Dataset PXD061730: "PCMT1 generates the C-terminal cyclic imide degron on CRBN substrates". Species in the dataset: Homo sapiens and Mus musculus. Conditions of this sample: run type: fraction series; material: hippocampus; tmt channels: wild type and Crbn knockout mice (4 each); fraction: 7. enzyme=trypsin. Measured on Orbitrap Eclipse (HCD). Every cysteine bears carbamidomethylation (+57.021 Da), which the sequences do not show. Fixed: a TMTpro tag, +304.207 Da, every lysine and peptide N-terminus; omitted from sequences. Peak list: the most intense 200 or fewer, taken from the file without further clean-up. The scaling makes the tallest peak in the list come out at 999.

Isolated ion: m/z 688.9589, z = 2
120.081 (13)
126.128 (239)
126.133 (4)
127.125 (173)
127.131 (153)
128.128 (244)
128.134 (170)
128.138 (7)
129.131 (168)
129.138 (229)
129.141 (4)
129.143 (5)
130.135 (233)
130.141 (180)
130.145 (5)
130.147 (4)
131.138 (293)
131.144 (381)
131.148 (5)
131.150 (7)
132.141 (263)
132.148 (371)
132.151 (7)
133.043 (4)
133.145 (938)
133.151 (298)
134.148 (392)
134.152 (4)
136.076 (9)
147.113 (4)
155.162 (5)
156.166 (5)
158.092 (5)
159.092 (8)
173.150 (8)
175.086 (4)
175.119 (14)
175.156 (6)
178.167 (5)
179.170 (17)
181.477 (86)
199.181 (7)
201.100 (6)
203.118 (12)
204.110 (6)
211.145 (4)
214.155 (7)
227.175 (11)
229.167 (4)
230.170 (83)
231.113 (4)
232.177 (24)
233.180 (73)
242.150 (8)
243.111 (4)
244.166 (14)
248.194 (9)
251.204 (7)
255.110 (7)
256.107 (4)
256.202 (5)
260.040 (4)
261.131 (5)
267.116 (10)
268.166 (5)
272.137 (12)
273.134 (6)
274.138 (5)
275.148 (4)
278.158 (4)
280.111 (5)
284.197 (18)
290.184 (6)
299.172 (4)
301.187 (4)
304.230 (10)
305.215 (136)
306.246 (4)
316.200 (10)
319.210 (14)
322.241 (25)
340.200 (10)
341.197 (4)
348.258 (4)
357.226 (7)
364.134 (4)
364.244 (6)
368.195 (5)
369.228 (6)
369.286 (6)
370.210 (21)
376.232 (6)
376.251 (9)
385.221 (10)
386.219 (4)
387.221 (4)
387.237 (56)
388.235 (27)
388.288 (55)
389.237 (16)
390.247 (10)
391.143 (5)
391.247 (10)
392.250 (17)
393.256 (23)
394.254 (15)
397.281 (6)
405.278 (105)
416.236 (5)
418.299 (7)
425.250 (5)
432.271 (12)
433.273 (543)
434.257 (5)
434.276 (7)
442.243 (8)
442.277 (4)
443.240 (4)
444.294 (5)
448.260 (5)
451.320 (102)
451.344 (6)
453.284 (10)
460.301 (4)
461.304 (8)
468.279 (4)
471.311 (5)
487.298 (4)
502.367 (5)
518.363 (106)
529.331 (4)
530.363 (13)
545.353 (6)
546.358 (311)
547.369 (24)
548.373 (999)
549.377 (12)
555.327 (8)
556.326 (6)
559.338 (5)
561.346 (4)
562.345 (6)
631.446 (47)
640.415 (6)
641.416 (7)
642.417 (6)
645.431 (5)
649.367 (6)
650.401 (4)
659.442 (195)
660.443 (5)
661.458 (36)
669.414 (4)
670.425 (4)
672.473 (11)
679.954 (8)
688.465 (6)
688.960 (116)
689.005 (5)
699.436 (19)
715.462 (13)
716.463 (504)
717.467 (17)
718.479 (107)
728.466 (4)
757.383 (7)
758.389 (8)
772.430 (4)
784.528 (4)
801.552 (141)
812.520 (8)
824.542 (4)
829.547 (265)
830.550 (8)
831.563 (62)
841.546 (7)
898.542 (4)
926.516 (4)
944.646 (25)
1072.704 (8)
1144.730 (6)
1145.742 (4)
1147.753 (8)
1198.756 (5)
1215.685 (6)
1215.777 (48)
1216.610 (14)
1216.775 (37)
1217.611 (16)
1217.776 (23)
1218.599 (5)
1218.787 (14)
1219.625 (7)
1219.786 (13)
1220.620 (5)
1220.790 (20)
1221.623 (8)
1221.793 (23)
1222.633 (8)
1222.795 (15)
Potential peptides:
1. QIIGIPK (prob. 0.95)
Precursor mass error: -1.1 ppm
Precursor neutral mass: 1375.903 Da
Residues the ladder does not order: none
Marked peaks: y1 = 451.320; y2 = 548.373; y3 = 661.458; y4 = 718.479; y5 = 831.563; y6 = 944.646; b1 = 433.273; b2 = 546.358; b3 = 659.442; b4 = 716.463; b5 = 829.547; y2-H2O = 530.363; b2-NH3 = 529.331; b4-NH3 = 699.436; b5-NH3 = 812.520; a1 = 405.278; a2 = 518.363; a3 = 631.446; a4 = 688.465; a5 = 801.552; precursor-H2O^2+ = 679.954; precursor^2+ = 688.960; internal II-CO = 199.181; internal IP = 211.145; internal II = 227.175; internal GIP = 268.166; internal IIG = 284.197; internal IIGI = 397.281; whole tag = 305.215; reporter = 126.128; reporter = 126.133; reporter = 127.125; reporter = 127.131; reporter = 128.128; reporter = 128.134; reporter = 128.138; reporter = 129.131; reporter = 129.138; reporter = 129.141; reporter = 129.143; reporter = 130.135; reporter = 130.141; reporter = 130.145; reporter = 130.147; reporter = 131.138; reporter = 131.144; reporter = 131.148; reporter = 131.150; reporter = 132.141; reporter = 132.148; reporter = 132.151; reporter = 133.145; reporter = 133.151; reporter = 134.148; reporter = 134.152; b1 M+1 = 434.276; y2 M+1 = 549.377; b3 M+1 = 660.443; b4 M+1 = 717.467; b5 M+1 = 830.550